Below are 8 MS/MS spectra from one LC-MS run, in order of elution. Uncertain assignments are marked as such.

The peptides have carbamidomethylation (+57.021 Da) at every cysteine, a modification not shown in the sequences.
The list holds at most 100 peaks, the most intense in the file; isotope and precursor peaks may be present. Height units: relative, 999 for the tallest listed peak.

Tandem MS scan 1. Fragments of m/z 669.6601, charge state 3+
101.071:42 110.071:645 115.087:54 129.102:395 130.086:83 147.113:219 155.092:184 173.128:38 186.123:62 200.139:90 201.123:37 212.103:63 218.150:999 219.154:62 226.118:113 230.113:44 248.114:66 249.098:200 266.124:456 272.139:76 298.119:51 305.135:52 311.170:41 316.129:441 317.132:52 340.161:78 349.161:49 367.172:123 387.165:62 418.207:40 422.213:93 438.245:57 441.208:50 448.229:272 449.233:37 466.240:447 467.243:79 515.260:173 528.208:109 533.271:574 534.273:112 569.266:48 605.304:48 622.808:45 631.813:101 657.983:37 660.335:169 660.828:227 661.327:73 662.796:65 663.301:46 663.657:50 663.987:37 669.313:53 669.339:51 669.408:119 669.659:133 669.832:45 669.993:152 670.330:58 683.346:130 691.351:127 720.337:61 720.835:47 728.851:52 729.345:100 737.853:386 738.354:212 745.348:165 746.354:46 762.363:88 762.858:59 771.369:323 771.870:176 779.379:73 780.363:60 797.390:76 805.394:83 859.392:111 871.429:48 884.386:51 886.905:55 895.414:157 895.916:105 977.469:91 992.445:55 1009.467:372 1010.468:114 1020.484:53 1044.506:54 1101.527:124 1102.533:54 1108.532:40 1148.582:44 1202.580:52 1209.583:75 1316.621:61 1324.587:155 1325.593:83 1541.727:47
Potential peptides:
1. HQTVPQNTGGKNPDPW[+31.9898]AK	good, 90%
Theoretical neutral mass: 2005.9606 Da | Bond coverage: 13 of 17 | Observed mass: 2005.958 Da | Order not shown by the fragments: H1-Q2, P5-Q6, P13-D14, P15-W16
Ions assigned:
y_1+: 147.113
y_2+: 218.150
y_4+: 533.271
y_6+: 745.348
y_7+: 859.392
y_9+: 1044.506
y_10+: 1101.527
y_11+: 1202.580
y_12+: 1316.621
y_14+: 1541.727
y_14++: 771.369
y_16++: 871.429
b_2+: 266.124
b_3+: 367.172
b_4+: 466.240
b_6+: 691.351
b_7+: 805.394
b_10+: 1020.484
b_11+: 1148.582
b_12++: 631.813
b_14++: 737.853
b_16++: 895.414
y_1-H2O+: 129.102
y_1-NH3+: 130.086
y_2-H2O+: 200.139
y_2-NH3+: 201.123
y_3-H2O+: 418.207
y_4-H2O+: 515.260
y_14-H2O++: 762.363
b_2-H2O+: 248.114
b_2-NH3+: 249.098
b_3-H2O+: 349.161
b_4-H2O+: 448.229
b_12-H2O++: 622.808
b_14-H2O++: 728.851
b_14-NH3++: 729.345
b_16-NH3++: 886.905
a_4+: 438.245
precursor-H2O+++: 663.657
precursor+++: 669.659
internal-GK: 186.123
internal-NP: 212.103
internal-PQ: 226.118
internal-QT: 230.113
internal-PW[+31.9898]: 316.129
internal-PQN: 340.161
internal-PW[+31.9898]A: 387.165
internal-PQNT: 441.208
internal-PDPW[+31.9898]: 528.208
Q immonium: 101.071
H immonium: 110.071
y_2+ isotope: 219.154
internal-PW[+31.9898] isotope: 317.132
b_4-H2O+ isotope: 449.233
b_4+ isotope: 467.243
y_4+ isotope: 534.273
precursor-H2O+++ isotope: 663.987
precursor+++ isotope: 669.993
precursor+++ 2nd isotope: 670.330
b_14++ isotope: 738.354
y_6+ isotope: 746.354
y_14-H2O++ isotope: 762.858
y_14++ isotope: 771.870
b_16++ isotope: 895.916
y_10+ isotope: 1102.533

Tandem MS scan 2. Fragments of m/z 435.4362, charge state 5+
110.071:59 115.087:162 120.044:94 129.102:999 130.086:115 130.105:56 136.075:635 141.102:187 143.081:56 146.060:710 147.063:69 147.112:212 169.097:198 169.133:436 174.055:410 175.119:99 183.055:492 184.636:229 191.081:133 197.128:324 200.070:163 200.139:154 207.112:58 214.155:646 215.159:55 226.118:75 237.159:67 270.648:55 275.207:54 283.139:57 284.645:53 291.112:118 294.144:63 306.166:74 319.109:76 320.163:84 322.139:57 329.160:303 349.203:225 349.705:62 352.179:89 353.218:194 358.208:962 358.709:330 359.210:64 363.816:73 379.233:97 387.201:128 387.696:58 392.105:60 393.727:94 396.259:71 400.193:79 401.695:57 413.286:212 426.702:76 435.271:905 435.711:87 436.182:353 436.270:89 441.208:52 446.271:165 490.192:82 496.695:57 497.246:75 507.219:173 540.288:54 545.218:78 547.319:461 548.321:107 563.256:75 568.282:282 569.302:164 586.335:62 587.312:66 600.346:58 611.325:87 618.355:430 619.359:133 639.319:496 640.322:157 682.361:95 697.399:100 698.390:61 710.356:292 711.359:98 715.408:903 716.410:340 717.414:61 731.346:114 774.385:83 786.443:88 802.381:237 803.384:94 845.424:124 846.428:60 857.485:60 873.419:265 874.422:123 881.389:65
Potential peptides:
1. AKPVW[+3.9949]YAGRDPAAAPATGNKK	good, 90%
Theoretical neutral mass: 2172.1440 Da | Bond coverage: 11 of 20 | Observed mass: 2172.145 Da | Order not shown by the fragments: A1-K2, P3-V4, Y6-A12, G18-N19
Ions assigned:
y_1+: 147.112
y_2+: 275.207
y_4+: 446.271
y_5+: 547.319
y_6+: 618.355
y_7+: 715.408
y_7++: 358.208
y_8+: 786.443
y_8++: 393.727
y_9+: 857.485
b_2+: 200.139
b_4+: 396.259
b_5+: 586.335
y_1-H2O+: 129.102
y_1-NH3+: 130.086
y_6-H2O+: 600.346
y_7-H2O+: 697.399
y_7-H2O++: 349.203
b_4-NH3+: 379.233
b_5-NH3+: 569.302
internal-PVW[+3.9949]: 387.201
internal-AGRD: 400.193
internal-PATGN: 441.208
Y immonium: 136.075
y_1-H2O+ isotope: 130.105
y_7-H2O++ isotope: 349.705
y_7++ isotope: 358.709
y_7++ 2nd isotope: 359.210
y_5+ isotope: 548.321
y_6+ isotope: 619.359
y_7+ isotope: 716.410
y_7+ 2nd isotope: 717.414

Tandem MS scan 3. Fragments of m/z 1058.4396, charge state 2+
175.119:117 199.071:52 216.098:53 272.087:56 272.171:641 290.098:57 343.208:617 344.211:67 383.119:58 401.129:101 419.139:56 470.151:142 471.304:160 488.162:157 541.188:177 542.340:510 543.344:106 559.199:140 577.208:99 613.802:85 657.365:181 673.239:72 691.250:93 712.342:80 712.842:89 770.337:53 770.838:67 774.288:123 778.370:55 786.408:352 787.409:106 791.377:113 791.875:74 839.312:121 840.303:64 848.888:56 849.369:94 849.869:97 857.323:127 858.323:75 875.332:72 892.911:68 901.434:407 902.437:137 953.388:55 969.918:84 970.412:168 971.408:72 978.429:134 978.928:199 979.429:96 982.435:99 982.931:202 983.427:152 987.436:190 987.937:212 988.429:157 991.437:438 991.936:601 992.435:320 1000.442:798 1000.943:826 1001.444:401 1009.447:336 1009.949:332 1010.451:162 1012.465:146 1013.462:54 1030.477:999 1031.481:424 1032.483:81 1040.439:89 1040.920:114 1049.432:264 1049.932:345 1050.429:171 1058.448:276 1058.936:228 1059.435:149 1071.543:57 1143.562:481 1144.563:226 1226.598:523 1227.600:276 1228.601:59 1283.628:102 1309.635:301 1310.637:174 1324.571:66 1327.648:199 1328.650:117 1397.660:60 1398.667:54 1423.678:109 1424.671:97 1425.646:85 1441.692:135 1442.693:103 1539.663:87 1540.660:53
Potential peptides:
1. ESSDSANTT[+79.9663]IEDEDAKAPR	firm, 99%
Theoretical neutral mass: 2114.8641 Da | Bond coverage: 14 of 18 | Observed mass: 2114.865 Da | Order not shown by the fragments: E1-D4, S5-A6
Ions assigned:
y_1+: 175.119
y_2+: 272.171
y_3+: 343.208
y_4+: 471.304
y_5+: 542.340
y_6+: 657.365
y_7+: 786.408
y_8+: 901.434
y_9+: 1030.477
y_10+: 1143.562
y_11+: 1324.571
y_13+: 1539.663
y_13++: 770.337
y_15++: 849.369
b_4+: 419.139
b_6+: 577.208
b_7+: 691.250
y_9-H2O+: 1012.465
y_11-H3PO4+: 1226.598
y_11-H3PO4++: 613.802
y_12-H3PO4+: 1327.648
y_13-H3PO4+: 1441.692
b_2-H2O+: 199.071
b_4-H2O+: 401.129
b_5-H2O+: 488.162
b_6-H2O+: 559.199
b_7-H2O+: 673.239
b_8-H2O+: 774.288
b_9-H3PO4+: 875.332
precursor-H3PO4++: 1009.447
precursor-H2O++: 1049.432
internal-NT: 216.098
internal-SSD-H2O: 272.087
internal-SSD: 290.098
y_3+ isotope: 344.211
y_5+ isotope: 543.344
y_13++ isotope: 770.838
y_7+ isotope: 787.409
y_15++ isotope: 849.869
y_8+ isotope: 902.437
precursor-H3PO4++ isotope: 1009.949
precursor-H3PO4++ 2nd isotope: 1010.451
y_9-H2O+ isotope: 1013.462
y_9+ isotope: 1031.481
y_9+ 2nd isotope: 1032.483
precursor-H2O++ isotope: 1049.932
precursor-H2O++ 2nd isotope: 1050.429
y_10+ isotope: 1144.563
y_11-H3PO4+ isotope: 1227.600
y_11-H3PO4+ 2nd isotope: 1228.601
y_12-H3PO4+ isotope: 1328.650
y_13-H3PO4+ isotope: 1442.693
y_13+ isotope: 1540.660

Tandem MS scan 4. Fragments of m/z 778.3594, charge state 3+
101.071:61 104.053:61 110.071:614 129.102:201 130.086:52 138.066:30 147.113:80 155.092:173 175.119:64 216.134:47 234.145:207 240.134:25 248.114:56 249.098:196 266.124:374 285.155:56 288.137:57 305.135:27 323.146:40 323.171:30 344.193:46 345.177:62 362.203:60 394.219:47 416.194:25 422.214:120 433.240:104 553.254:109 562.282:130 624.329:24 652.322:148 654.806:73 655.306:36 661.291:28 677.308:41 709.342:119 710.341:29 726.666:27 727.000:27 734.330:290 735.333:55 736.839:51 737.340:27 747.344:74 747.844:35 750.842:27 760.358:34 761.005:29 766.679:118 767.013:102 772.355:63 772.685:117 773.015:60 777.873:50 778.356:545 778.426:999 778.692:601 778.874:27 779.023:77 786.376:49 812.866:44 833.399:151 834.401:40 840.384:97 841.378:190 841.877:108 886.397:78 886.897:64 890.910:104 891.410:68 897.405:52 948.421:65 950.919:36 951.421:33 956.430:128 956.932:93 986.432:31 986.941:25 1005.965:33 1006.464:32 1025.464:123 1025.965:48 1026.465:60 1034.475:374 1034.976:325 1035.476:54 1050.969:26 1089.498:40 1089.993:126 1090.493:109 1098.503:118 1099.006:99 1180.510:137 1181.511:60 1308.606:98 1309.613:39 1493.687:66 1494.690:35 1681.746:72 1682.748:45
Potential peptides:
1. HQGVMVGMGQKD[-18.0106]SYVGDEAQSK	tentative, 60%
2. HQGVMVGMGQKDS[-18.0106]YVGDEAQSK	speculative, 25%
3. another sequence or form	speculative, 15%
Observed mass: 2332.056 Da
Ions assigned, assuming the first:
y_1+: 147.113
y_2+: 234.145
y_3+: 362.203
y_4+: 433.240
y_5+: 562.282
y_6+: 677.308
y_7+: 734.330
y_8+: 833.399
y_11+: 1180.510
y_12+: 1308.606
y_12++: 654.806
y_14+: 1493.687
y_14++: 747.344
y_15++: 812.866
y_16+: 1681.746
y_16++: 841.378
y_17++: 890.910
y_18++: 956.430
y_19++: 1005.965
y_20++: 1034.475
y_21++: 1098.503
b_2+: 266.124
b_3+: 323.146
b_4+: 422.214
b_5+: 553.254
b_6+: 652.322
b_7+: 709.342
b_8+: 840.384
b_9+: 897.405
b_10+: 1025.464
b_14++: 750.842
b_17++: 886.397
b_18++: 950.919
b_19++: 986.432
y_1-H2O+: 129.102
y_1-NH3+: 130.086
y_2-H2O+: 216.134
y_3-H2O+: 344.193
y_3-NH3+: 345.177
y_21-H2O++: 1089.498
y_21-NH3++: 1089.993
b_2-H2O+: 248.114
b_2-NH3+: 249.098
b_3-H2O+: 305.135
a_4+: 394.219
a_6+: 624.329
precursor-H2O+++: 772.355
precursor-NH3+++: 772.685
precursor+++: 778.356
internal-QGV: 285.155
internal-GVM: 288.137
internal-QGVM: 416.194
Q immonium: 101.071
M immonium: 104.053
H immonium: 110.071
y_12++ isotope: 655.306
b_7+ isotope: 710.341
y_7+ isotope: 735.333
y_14++ isotope: 747.844
precursor-NH3+++ isotope: 773.015
precursor+++ isotope: 778.692
precursor+++ 2nd isotope: 779.023
y_8+ isotope: 834.401
y_16++ isotope: 841.877
b_17++ isotope: 886.897
y_17++ isotope: 891.410
b_18++ isotope: 951.421
y_18++ isotope: 956.932
b_19++ isotope: 986.941
y_19++ isotope: 1006.464
b_10+ isotope: 1026.465
y_20++ isotope: 1034.976
y_20++ 2nd isotope: 1035.476
y_21-NH3++ isotope: 1090.493
y_21++ isotope: 1099.006
y_11+ isotope: 1181.511
y_12+ isotope: 1309.613
y_14+ isotope: 1494.690
y_16+ isotope: 1682.748

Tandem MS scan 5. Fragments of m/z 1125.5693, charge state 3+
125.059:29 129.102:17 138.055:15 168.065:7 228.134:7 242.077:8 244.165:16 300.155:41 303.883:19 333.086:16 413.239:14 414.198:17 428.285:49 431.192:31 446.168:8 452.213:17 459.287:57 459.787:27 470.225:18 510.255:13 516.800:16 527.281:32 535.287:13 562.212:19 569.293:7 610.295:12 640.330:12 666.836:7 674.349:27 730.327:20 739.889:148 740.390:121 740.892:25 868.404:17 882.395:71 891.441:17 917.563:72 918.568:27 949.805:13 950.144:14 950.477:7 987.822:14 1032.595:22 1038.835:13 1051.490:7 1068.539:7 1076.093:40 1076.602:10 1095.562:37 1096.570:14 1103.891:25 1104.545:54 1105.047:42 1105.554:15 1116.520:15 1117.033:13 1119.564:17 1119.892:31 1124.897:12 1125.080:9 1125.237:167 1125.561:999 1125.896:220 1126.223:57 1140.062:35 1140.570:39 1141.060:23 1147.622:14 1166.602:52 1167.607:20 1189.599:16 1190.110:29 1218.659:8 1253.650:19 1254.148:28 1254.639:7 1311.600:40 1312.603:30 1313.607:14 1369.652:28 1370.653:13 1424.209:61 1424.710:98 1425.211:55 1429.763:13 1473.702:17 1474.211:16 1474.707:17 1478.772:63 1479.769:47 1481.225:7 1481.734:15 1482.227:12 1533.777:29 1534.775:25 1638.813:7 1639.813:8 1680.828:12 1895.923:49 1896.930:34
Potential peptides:
1. IGELNPEDKVAPTVETSDPYADDPVRHPALK isolated at M+1	firm, 99%
Theoretical neutral mass: 3372.6838 Da | Bond coverage: 15 of 30 | Observed mass: 3373.686 Da (M+1 peak) | Order not shown by the fragments: I1-E3, P6-D8, P12-E15, S17-D18, P19-Y20, P24-H27, P28-K31
Ions assigned:
y_4+: 428.285
y_8+: 917.563
y_8++: 459.287
y_9+: 1032.595
y_9++: 516.800
y_10+: 1147.622
y_11+: 1218.659
y_13+: 1478.772
y_13++: 739.889
y_15+: 1680.828
y_16++: 891.441
y_20++: 1104.545
y_21++: 1140.062
y_22++: 1189.599
y_23++: 1253.650
y_26++: 1424.209
y_27++: 1481.225
b_3+: 300.155
b_4+: 413.239
b_5+: 527.281
b_8+: 868.404
b_10+: 1095.562
b_11+: 1166.602
b_18+: 1895.923
b_27++: 1473.702
y_1-H2O+: 129.102
b_5-NH3+: 510.255
b_13-NH3++: 674.349
precursor-NH3+++: 1119.564
precursor+++: 1125.237
internal-LN: 228.134
internal-GELN: 414.198
internal-PEDK: 470.225
internal-PYADD: 562.212
internal-PEDKV: 569.293
internal-PEDKVA: 640.330
y_8++ isotope: 459.787
y_13++ isotope: 740.390
y_13++ 2nd isotope: 740.892
y_8+ isotope: 918.568
b_10+ isotope: 1096.570
y_20++ isotope: 1105.047
y_20++ 2nd isotope: 1105.554
precursor-NH3+++ isotope: 1119.892
y_21++ isotope: 1140.570
b_11+ isotope: 1167.607
y_22++ isotope: 1190.110
y_23++ isotope: 1254.148
y_23++ 2nd isotope: 1254.639
y_26++ isotope: 1424.710
y_26++ 2nd isotope: 1425.211
b_27++ isotope: 1474.211
b_27++ 2nd isotope: 1474.707
y_13+ isotope: 1479.769
y_27++ isotope: 1481.734
y_27++ 2nd isotope: 1482.227
b_18+ isotope: 1896.930

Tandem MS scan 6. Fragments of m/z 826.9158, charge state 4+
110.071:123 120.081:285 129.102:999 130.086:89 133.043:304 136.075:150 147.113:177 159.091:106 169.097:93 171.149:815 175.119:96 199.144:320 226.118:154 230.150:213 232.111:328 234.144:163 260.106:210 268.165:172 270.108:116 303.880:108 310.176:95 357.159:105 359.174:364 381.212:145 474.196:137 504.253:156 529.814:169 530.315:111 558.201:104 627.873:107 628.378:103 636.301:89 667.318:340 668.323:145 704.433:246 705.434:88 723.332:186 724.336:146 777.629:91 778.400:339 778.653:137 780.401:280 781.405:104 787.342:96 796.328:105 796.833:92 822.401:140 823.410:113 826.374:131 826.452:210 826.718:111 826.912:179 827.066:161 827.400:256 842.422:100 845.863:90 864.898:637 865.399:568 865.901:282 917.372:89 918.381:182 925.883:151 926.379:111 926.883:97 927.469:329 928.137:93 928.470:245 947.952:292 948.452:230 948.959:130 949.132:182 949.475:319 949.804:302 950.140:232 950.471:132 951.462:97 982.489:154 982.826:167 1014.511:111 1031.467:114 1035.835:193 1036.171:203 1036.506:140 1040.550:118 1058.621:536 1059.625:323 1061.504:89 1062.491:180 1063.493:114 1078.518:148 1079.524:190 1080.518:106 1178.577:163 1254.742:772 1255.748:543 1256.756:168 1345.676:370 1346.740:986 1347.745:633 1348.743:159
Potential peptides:
1. VVCVGM[+15.9949]NYVDHCKEQNVPVPKEPIIFSK isolated at M+2	good, 90%
Theoretical neutral mass: 3301.6298 Da | Bond coverage: 9 of 27 | Observed mass: 3303.634 Da (M+2 peak) | Order not shown by the fragments: G5-V17, P18-V19, P20-E22, P23-I25
Ions assigned:
y_1+: 147.113
y_2+: 234.144
y_3+: 381.212
y_6+: 704.433
y_9+: 1058.621
y_9++: 529.814
y_11+: 1254.742
y_11++: 627.873
y_24+++: 949.132
b_2+: 199.144
b_3+: 359.174
y_1-H2O+: 129.102
y_1-NH3+: 130.086
a_2+: 171.149
H immonium: 110.071
F immonium: 120.081
C(cam) immonium: 133.043
Y immonium: 136.075
y_9++ isotope: 530.315
y_11++ isotope: 628.378
y_6+ isotope: 705.434
y_24+++ isotope: 949.475
y_24+++ 2nd isotope: 949.804
y_24+++ 3rd isotope: 950.140
y_9+ isotope: 1059.625
y_11+ isotope: 1255.748
y_11+ 2nd isotope: 1256.756

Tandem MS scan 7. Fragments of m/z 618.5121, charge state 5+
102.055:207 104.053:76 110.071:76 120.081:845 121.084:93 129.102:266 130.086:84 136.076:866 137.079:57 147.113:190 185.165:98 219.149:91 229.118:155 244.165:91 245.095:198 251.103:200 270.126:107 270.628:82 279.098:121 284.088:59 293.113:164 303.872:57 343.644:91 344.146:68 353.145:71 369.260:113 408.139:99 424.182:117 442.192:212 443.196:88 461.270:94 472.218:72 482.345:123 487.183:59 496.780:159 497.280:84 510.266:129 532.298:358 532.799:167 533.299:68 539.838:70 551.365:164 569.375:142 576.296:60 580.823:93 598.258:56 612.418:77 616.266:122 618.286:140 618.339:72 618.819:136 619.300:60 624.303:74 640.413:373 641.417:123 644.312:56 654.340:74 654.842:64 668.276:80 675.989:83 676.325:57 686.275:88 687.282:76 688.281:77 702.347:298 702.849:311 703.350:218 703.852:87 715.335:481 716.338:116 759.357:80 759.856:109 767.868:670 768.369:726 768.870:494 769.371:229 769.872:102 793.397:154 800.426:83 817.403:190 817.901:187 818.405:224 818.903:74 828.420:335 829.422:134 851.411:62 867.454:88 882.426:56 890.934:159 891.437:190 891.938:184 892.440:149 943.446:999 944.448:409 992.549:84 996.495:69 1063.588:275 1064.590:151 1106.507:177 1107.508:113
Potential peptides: no peptide assigned
Observed mass: 3087.524 Da

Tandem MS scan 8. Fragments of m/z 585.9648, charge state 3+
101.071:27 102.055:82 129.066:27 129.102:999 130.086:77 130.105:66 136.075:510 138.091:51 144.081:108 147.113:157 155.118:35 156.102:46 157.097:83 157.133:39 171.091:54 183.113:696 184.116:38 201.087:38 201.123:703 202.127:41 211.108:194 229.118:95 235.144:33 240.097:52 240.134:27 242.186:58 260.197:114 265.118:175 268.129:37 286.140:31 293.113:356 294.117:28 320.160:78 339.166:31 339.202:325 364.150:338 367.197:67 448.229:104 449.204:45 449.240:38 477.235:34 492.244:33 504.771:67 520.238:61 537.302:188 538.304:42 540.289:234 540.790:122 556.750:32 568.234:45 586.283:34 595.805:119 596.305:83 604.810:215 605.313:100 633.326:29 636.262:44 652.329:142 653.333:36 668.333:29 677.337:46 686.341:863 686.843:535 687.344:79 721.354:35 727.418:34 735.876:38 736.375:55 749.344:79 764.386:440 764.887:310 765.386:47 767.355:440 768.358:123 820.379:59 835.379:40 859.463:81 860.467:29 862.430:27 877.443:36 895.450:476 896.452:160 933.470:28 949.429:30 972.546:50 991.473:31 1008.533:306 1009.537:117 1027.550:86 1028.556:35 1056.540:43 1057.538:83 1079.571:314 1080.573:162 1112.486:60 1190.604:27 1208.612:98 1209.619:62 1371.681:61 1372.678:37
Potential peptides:
1. EVGVYEALKDDSW[+3.9949]LK	good, 90%
Theoretical neutral mass: 1754.8727 Da | Bond coverage: 12 of 14 | Observed mass: 1754.873 Da | Order not shown by the fragments: E1-V2, S12-W13
Ions assigned:
y_1+: 147.113
y_2+: 260.197
y_4+: 537.302
y_5+: 652.329
y_6+: 767.355
y_7+: 895.450
y_7++: 448.229
y_8+: 1008.533
y_8++: 504.771
y_9+: 1079.571
y_9++: 540.289
y_10+: 1208.612
y_10++: 604.810
y_11+: 1371.681
y_11++: 686.341
y_12++: 735.876
y_13++: 764.386
b_2+: 229.118
b_3+: 286.140
y_1-H2O+: 129.102
y_1-NH3+: 130.086
y_2-H2O+: 242.186
y_6-H2O+: 749.344
y_7-H2O+: 877.443
y_10-H2O+: 1190.604
y_10-H2O++: 595.805
y_11-H2O++: 677.337
b_2-H2O+: 211.108
b_3-H2O+: 268.129
b_4-H2O+: 367.197
a_1+: 102.055
a_2+: 201.123
internal-VG: 157.097
internal-EA: 201.087
internal-YE-CO: 265.118
internal-YE: 293.113
internal-GVY: 320.160
internal-YEA: 364.150
internal-GVYE: 449.204
internal-YEAL: 477.235
Y immonium: 136.075
y_1-H2O+ isotope: 130.105
a_2+ isotope: 202.127
internal-YE isotope: 294.117
y_4+ isotope: 538.304
y_9++ isotope: 540.790
y_10-H2O++ isotope: 596.305
y_10++ isotope: 605.313
y_5+ isotope: 653.333
y_11++ isotope: 686.843
y_11++ 2nd isotope: 687.344
y_12++ isotope: 736.375
y_13++ isotope: 764.887
y_13++ 2nd isotope: 765.386
y_6+ isotope: 768.358
y_7+ isotope: 896.452
y_8+ isotope: 1009.537
y_9+ isotope: 1080.573
y_10+ isotope: 1209.619
y_11+ isotope: 1372.678

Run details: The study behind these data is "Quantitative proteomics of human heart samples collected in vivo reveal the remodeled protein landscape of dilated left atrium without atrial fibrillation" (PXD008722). Organism(s): Homo sapiens. Experimental condition: material: right atrium biopsy; clinical group: mitral valve regurgitation; fraction: 3. Protein cleavage by trypsin. Mass spectrometer: Q Exactive. Fragmentation method: HCD.